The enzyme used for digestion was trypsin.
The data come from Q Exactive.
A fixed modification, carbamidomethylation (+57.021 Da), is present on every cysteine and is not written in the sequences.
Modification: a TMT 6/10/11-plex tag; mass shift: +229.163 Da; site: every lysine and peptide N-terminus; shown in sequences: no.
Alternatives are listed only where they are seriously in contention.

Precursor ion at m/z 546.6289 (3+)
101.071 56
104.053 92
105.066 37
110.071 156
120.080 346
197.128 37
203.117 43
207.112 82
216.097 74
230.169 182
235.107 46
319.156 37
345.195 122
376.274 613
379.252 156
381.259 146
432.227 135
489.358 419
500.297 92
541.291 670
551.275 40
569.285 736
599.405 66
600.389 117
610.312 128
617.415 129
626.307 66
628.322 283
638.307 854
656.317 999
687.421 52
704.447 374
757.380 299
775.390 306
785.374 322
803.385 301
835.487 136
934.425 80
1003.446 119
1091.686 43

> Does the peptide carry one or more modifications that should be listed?
No, none.

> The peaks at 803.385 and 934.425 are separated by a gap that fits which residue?
Observed difference: 131.040. Matching residue: methionine (M). Residue mass: 131.040.

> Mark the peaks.
ion	m/z
y1 +K	376.274
y2 +I	489.358
y3 +Q	617.415
y4 +S	704.447
y5 +M	835.487
b1 +D	345.195
b2 +S	432.227
b3 +H	569.285
b4 +S	656.317
b5 +F	803.385
b6 +M	934.425
y3-H2O	599.405
y3-NH3	600.389
y4-NH3	687.421
b3-H2O	551.275
b4-H2O	638.307
b5-H2O	785.374
b7-H2O	1003.446
a3	541.291
a4	628.322
a5	775.390
internal SF-CO	207.112
internal SQ	216.097
internal SF	235.107
immonium Q	101.071
immonium M	104.053
immonium H	110.071
immonium F	120.080
whole tag	230.169

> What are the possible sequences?
1) DSHSFMSQIK [99%]

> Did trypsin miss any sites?
Missed sites: 0.

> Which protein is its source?
Microtubule-actin cross-linking factor 1 (NEMVEDRAFT_v1g189121, A7SF35), residues 500 to 509; number of other genes with the same peptide: 1.

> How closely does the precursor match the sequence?
Expected m/z 546.6289; deviation 0.0 ppm.